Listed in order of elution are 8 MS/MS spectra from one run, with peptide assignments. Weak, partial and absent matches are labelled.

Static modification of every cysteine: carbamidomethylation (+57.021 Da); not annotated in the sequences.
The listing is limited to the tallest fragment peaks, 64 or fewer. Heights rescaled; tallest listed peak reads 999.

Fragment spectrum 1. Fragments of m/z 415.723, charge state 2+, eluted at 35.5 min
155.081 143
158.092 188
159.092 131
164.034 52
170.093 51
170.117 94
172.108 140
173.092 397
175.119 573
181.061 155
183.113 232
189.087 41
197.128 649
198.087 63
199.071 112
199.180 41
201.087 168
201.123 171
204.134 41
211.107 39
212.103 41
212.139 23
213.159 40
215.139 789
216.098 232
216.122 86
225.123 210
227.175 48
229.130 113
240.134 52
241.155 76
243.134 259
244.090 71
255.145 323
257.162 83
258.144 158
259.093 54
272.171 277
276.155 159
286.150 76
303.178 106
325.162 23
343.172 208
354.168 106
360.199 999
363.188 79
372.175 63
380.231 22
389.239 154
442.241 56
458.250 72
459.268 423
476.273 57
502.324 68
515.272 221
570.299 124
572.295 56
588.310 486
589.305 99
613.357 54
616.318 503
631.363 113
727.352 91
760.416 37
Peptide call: EIEVGGGR[Methyl] [leaning, 80%]
Observed mass: 829.431 Da
Assignments:
mz,ion
172.108,y1-NH3
215.139,a2
225.123,b2-H2O
229.130,y2-NH3
243.134,b2
286.150,y3-NH3
303.178,y3
343.172,y4-NH3
354.168,b3-H2O
360.199,y4
372.175,b3
442.241,y5-NH3
459.268,y5
570.299,y6-H2O
588.310,y6

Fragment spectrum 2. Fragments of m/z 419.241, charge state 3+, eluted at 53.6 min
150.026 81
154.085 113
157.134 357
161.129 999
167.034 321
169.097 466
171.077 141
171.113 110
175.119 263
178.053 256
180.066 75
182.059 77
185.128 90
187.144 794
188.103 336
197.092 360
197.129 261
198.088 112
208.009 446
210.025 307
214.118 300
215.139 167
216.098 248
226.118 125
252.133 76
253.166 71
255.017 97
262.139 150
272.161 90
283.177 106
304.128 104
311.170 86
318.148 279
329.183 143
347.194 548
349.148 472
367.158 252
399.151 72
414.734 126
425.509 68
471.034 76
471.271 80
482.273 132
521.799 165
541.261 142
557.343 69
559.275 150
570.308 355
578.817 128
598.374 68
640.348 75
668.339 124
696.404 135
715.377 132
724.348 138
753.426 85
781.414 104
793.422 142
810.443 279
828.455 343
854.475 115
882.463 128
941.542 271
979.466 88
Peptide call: VNTLIRPDGEK[Methyl] [tentative, 50%] / VNTLIRPDGE[Methyl]K [tentative, 40%]
Observed mass: 1254.701 Da
Assignments (best match):
mz,ion
161.129,y1
197.092,b2-NH3
214.118,b2
272.161,y2-H2O
329.183,y3-H2O
347.194,y3
399.151,int(PDGE)
414.734,y7^2+
471.271,y8^2+
482.273,int(IRPD)
521.799,y9^2+
541.261,y5-H2O
559.275,y5
570.308,y10-NH3^2+
578.817,y10^2+
715.377,y6
810.443,y7-H2O
828.455,y7
941.542,y8

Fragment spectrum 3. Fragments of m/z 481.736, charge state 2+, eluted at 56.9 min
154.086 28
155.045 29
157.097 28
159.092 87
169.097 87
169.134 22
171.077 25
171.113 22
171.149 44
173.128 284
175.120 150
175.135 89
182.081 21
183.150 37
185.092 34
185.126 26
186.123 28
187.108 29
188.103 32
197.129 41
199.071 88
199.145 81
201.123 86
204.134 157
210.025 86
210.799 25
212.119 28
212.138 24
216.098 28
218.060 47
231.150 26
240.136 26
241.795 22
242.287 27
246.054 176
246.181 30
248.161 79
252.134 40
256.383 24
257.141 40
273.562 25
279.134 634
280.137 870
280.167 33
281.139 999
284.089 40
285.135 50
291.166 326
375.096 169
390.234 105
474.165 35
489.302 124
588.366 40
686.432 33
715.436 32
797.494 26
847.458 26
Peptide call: [Formyl]-GCEVVVSGK [fairly confident, 90%]
Mods: formylation on the N-terminus | Molecular formula: C39H67N11O15S | Observed mass: 961.457 Da | Order not shown by the fragments: G1-C2, G8-K9
Assignments:
mz,ion
186.123,y2-H2O
187.108,y2-NH3
204.134,y2
218.060,a2
246.054,b2
291.166,y3
375.096,b3
390.234,y4
474.165,b4
489.302,y5
588.366,y6

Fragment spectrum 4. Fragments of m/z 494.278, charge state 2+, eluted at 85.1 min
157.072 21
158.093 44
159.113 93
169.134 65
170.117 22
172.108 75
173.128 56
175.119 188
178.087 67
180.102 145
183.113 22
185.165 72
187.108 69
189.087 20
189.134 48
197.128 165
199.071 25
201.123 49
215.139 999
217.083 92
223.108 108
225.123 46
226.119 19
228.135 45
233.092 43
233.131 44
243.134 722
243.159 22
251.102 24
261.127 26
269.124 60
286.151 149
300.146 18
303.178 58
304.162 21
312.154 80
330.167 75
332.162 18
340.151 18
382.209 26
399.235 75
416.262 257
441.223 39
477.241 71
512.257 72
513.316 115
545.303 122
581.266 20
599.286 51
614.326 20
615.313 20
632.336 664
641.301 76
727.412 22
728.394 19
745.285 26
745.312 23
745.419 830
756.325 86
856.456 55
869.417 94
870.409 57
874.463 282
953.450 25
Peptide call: IEISELNR[Methyl] [fairly confident, 85%]
Mods: methylation on R8 | Molecular formula: C42H74N12O15 | Observed mass: 986.541 Da | Order not shown by the fragments: none
Assignments:
mz,ion
172.108,y1-NH3
173.128,int(IS-CO)
183.113,int(IS-H2O)
189.087,int(SE-CO)
189.134,y1
199.071,int(SE-H2O)
201.123,int(IS)
215.139,a2
217.083,int(SE)
225.123,b2-H2O
228.135,int(LN)
243.134,b2
286.151,y2-NH3
303.178,y2
312.154,int(EIS-H2O)
330.167,int(EIS)
399.235,y3-NH3
416.262,y3
545.303,y4
614.326,y5-H2O
615.313,y5-NH3
632.336,y5
727.412,y6-H2O
728.394,y6-NH3
745.419,y6
856.456,y7-H2O
874.463,y7

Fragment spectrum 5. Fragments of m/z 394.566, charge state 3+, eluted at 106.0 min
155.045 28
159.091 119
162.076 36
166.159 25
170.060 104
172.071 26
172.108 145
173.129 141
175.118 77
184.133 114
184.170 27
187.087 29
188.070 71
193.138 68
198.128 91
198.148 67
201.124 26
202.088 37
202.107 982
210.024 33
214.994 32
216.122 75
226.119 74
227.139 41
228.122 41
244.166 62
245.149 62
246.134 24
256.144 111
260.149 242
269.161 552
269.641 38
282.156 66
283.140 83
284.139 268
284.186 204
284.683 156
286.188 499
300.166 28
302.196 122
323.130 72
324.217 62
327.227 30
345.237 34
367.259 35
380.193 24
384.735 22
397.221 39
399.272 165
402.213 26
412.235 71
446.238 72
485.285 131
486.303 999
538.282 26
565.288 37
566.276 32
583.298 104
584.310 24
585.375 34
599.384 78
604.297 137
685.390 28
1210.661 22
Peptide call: GNKPWISLPR[Methyl] [leaning, 80%]
Observed mass: 1180.676 Da
Assignments:
mz,ion
155.045,b2-NH3
159.091,immonium W
172.071,b2
172.108,y1-NH3
173.129,int(IS-CO)
201.124,int(IS)
256.144,int(PW-CO)
269.161,y2-NH3
282.156,b3-H2O
283.140,b3-NH3
284.139,int(PW)
286.188,y2
300.166,b3
380.193,b4-NH3
397.221,b4
399.272,y3
412.235,int(KPW)
486.303,y4
565.288,b5-H2O
566.276,b5-NH3
583.298,b5
599.384,y5

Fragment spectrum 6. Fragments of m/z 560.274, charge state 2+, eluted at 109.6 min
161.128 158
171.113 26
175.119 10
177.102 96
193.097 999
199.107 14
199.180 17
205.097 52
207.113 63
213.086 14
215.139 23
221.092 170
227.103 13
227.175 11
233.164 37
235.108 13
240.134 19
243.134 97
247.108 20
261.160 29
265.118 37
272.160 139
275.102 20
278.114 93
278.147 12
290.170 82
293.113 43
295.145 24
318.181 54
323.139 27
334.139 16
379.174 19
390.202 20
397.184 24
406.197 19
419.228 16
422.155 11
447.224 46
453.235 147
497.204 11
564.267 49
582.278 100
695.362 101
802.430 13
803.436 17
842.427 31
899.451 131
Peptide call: GYGFIEYE[Methyl]K [leaning, 65%] / GYGFIEYEK[Methyl] [doubtful, 20%]
Observed mass: 1118.533 Da
Assignments (best match):
mz,ion
177.102,int(GF-CO)
193.097,a2
205.097,int(GF)
215.139,int(IE-CO)
221.092,b2
233.164,int(FI-CO)
243.134,int(IE)
261.160,int(FI)
265.118,int(EY-CO)
272.160,y2-H2O
275.102,int(EY-H2O)
278.114,b3
290.170,y2
293.113,int(EY)
318.181,int(GFI)
390.202,int(FIE)
406.197,int(IEY)
447.224,int(GFIE)
453.235,y3
564.267,y4-H2O
582.278,y4
695.362,y5
842.427,y6
899.451,y7

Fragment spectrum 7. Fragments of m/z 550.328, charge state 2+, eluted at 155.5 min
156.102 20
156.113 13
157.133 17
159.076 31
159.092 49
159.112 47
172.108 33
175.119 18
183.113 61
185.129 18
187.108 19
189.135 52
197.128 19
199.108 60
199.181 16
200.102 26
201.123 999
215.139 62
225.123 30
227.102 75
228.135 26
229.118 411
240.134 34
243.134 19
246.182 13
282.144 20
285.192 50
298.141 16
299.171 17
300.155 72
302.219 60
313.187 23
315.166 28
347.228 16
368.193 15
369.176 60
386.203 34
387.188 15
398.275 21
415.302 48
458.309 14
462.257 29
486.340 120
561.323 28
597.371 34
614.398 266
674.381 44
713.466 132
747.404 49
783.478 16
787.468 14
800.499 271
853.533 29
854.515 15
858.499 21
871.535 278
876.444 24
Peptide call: DLASVQALLR[Methyl] [fairly confident, 90%]
Mods: methylation on R10 | Molecular formula: C48H86N14O15 | Observed mass: 1098.641 Da | Order not shown by the fragments: D1-L2
Assignments:
mz,ion
157.133,int(LA-CO)
159.076,int(AS)
159.112,int(SV-CO)
172.108,y1-NH3
185.129,int(LA)
187.108,int(SV)
189.135,y1
200.102,int(QA)
201.123,a2
228.135,int(VQ)
229.118,b2
282.144,b3-H2O
285.192,y2-NH3
299.171,int(VQA)
300.155,b3
302.219,y2
313.187,int(QAL)
315.166,int(SVQ)
369.176,b4-H2O
386.203,int(ASVQ)
387.188,b4
398.275,y3-NH3
415.302,y3
486.340,y4
597.371,y5-NH3
614.398,y5
713.466,y6
783.478,y7-NH3
800.499,y7
853.533,y8-H2O
854.515,y8-NH3
871.535,y8

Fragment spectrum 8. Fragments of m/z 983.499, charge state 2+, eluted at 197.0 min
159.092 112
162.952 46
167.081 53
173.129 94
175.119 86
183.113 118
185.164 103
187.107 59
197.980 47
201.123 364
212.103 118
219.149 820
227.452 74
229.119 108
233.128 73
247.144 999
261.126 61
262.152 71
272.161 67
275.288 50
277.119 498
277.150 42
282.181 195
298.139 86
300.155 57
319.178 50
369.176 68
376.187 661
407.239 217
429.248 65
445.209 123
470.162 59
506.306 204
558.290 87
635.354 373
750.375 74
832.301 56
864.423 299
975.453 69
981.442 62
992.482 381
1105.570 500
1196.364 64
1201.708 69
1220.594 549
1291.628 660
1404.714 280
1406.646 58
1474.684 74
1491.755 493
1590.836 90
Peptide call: VFEVSLADLQNDEVAFR[Methyl] [leaning, 65%]
Observed mass: 1964.983 Da
Assignments:
mz,ion
173.129,int(SL-CO)
183.113,int(SL-H2O)
187.107,int(VS)
201.123,int(SL)
219.149,a2
229.119,int(EV)
247.144,b2
272.161,int(SLA)
277.119,int(FE)
300.155,int(LAD)
319.178,y2-NH3
376.187,b3
407.239,y3
506.306,y4
635.354,y5
750.375,y6
864.423,y7
975.453,y8-NH3
992.482,y8
1105.570,y9
1220.594,y10
1291.628,y11
1404.714,y12
1491.755,y13
1590.836,y14

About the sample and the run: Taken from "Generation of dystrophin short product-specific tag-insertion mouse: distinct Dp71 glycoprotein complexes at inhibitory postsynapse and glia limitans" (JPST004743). The origin of the sample is Mus musculus. Anti-HA immunoprecipitation of Dp71 complexes from adult mouse brain tissue; LC-MS/MS on a Q Exactive. Protease used: trypsin. Setup: Q Exactive, HCD.